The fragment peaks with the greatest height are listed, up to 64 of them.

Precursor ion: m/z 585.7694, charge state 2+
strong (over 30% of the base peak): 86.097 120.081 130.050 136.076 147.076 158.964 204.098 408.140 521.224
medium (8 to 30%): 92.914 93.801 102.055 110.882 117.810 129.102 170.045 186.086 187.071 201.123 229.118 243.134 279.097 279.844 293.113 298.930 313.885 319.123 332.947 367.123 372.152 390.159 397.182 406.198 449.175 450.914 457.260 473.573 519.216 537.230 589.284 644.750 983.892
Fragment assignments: y(1) +Q (147.076), y(2) +G (204.098), y(3) +D (319.123), y(4) +A (390.159), y(5) +F (537.230), b(2) +ID (229.118), b(4) +YE (521.224), y(1)-NH3 (130.050), y(2)-H2O (186.086), y(2)-NH3 (187.071), y(4)-H2O (372.152), y(5)-H2O (519.216), a(2) (201.123), internal EL (243.134), internal DY (279.097), internal YE (293.113), internal YEL (406.198), internal DYE (408.140), imm. L/I (86.097), imm. E (102.055), imm. F (120.081), imm. Y (136.076)
Rank 1: IDYELFADGQ (very strong)
Modifications: none; Elemental formula: C53H75N11O19; Calculated monoisotopic mass: 1169.5241 Da; Mass error: +0.2 ppm; Matched intensity: 70%; Measured neutral mass: 1169.524 Da; Cleavage: one end was not made by the enzyme; Order not fixed by the main ion series: I1-D2, Y3-E4

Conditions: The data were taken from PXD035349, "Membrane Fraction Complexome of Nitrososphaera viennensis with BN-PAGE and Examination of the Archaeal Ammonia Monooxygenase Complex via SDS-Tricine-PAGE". Organism of origin: Nitrososphaera viennensis EN76. Sample conditions: strain: EN76; material: membrane fraction; medium: freshwater medium with ammonium chloride and pyruvate; setting: continuous bioreactor culture; extract: n-dodecyl-beta-D-maltoside solubilised membrane proteins, gel bands. The enzyme used for digestion was trypsin. The instrument used was Q Exactive HF. Charge deconvolution was applied to those fragments whose charge was readable.